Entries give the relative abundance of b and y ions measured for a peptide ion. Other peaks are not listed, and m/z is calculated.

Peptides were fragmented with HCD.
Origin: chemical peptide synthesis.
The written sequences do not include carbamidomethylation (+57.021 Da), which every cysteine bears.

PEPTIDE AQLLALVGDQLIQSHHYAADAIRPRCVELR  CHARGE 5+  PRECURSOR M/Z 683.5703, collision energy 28
[175.119,10] (y1)
[200.103,96] (b2)
[288.203,23] (y2)
[313.187,52] (b3)
[423.912,8] (y10^3)
[426.271,8] (b4)
[465.253,4] (y7^2)
[497.308,9] (b5)
[609.653,6] (y15^3)
[635.364,25] (y10^2)
[655.339,12] (y16^3)
[684.350,90] (y17^3)
[727.036,18] (y18^3)
[764.731,34] (y19^3)
[802.425,24] (y20^3)
[832.446,6] (y6)
[845.112,21] (y21^3)
[845.446,31] (y14^2)
[861.466,4] (b24^3)
[883.454,17] (y22^3)
[902.461,100] (y23^3)
[935.484,44] (y24^3)
[973.179,9] (y25^3)
[982.505,4] (y16^2)
[996.858,12] (y26^3)
[1090.051,5] (y18^2)
[1146.593,4] (y19^2)

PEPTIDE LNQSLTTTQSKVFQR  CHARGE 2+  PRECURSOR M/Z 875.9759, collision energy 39
[175.119,73] (y1)
[228.134,66] (b2)
[303.178,24] (y2)
[356.193,26] (b3)
[450.246,54] (y3)
[549.314,45] (y4)
[677.409,28] (y5)
[764.441,55] (y6)
[892.500,44] (y7)
[993.548,77] (y8)
[1094.595,73] (y9)
[1195.643,100] (y10)
[1308.727,46] (y11)
[1395.759,44] (y12)
[1523.818,8] (y13)

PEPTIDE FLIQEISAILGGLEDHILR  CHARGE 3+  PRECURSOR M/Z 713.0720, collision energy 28
[175.119,17] (y1)
[261.160,7] (b2)
[269.677,9] (y4^2)
[288.203,12] (y2)
[327.190,5] (y5^2)
[391.711,4] (y6^2)
[401.287,8] (y3)
[448.253,12] (y7^2)
[476.764,19] (y8^2)
[505.275,50] (y9^2)
[538.346,17] (y4)
[561.817,54] (y10^2)
[618.359,13] (y11^2)
[653.373,20] (y5)
[653.878,7] (y12^2)
[697.394,24] (y13^2)
[753.936,16] (y14^2)
[782.416,32] (y6)
[818.457,24] (y15^2)
[882.486,11] (y16^2)
[895.500,10] (y7)
[939.028,10] (y17^2)
[952.521,33] (y8)
[1009.543,100] (y9)
[1122.627,35] (y10)
[1235.711,5] (y11)
[1306.748,3] (y12)
[1393.780,6] (y13)

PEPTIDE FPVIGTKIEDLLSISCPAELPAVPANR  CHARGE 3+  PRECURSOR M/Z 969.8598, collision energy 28
[175.119,3] (y1)
[245.128,5] (b2)
[289.162,1] (y2)
[344.197,9] (b3)
[360.199,1] (y3)
[362.709,6] (y7^2)
[419.251,2] (y8^2)
[457.252,80] (y4)
[514.302,1] (b5)
[550.803,1] (b10^2)
[556.320,5] (y5)
[567.817,16] (y11^2)
[607.345,4] (b11^2)
[615.350,1] (b6)
[627.357,3] (y6)
[647.832,9] (y12^2)
[663.887,4] (b12^2)
[707.403,9] (b13^2)
[724.410,100] (y7)
[743.445,2] (b7)
[763.945,3] (b14^2)
[807.461,4] (b15^2)
[837.494,19] (y8)
[887.476,3] (b16^2)
[962.004,1] (y18^2)
[966.537,9] (y9)
[971.521,2] (b18^2)
[985.572,1] (b9)
[1036.043,5] (b19^2)
[1037.574,6] (y10)
[1092.585,3] (b20^2)
[1100.599,3] (b10)
[1134.627,55] (y11)
[1213.683,4] (b11)
[1282.691,2] (y24^2)
[1294.657,8] (y12)
[1326.767,9] (b12)
[1381.689,13] (y13)
[1413.799,5] (b13)
[1494.773,1] (y14)
[1526.883,5] (b14)
[1581.805,2] (y15)
[1773.946,3] (b16)

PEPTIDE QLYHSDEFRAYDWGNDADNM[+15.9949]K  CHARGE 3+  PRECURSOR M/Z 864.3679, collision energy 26
[147.113,17] (y1)
[242.150,29] (b2)
[405.213,25] (b3)
[408.191,34] (y3)
[542.272,14] (b4)
[594.255,15] (y5)
[763.339,45] (b12^2)
[859.865,34] (y14^2)
[924.386,21] (y15^2)
[1025.416,100] (y17^2)
[1066.426,36] (y9)
[1092.456,13] (b18^2)
[1093.945,55] (y18^2)
[1149.478,15] (b19^2)
[1175.477,88] (y19^2)

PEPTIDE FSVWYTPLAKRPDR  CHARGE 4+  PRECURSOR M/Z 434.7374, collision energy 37
[175.119,100] (y1)
[235.108,15] (b2)
[318.194,6] (y8^3)
[334.176,4] (b3)
[336.201,4] (y5^2)
[371.720,15] (y6^2)
[387.199,15] (y3)
[428.262,31] (y7^2)
[476.788,89] (y8^2)
[527.312,17] (y9^2)
[543.300,6] (y4)
[608.844,17] (y10^2)
[675.372,9] (b11^2)
[701.883,5] (y11^2)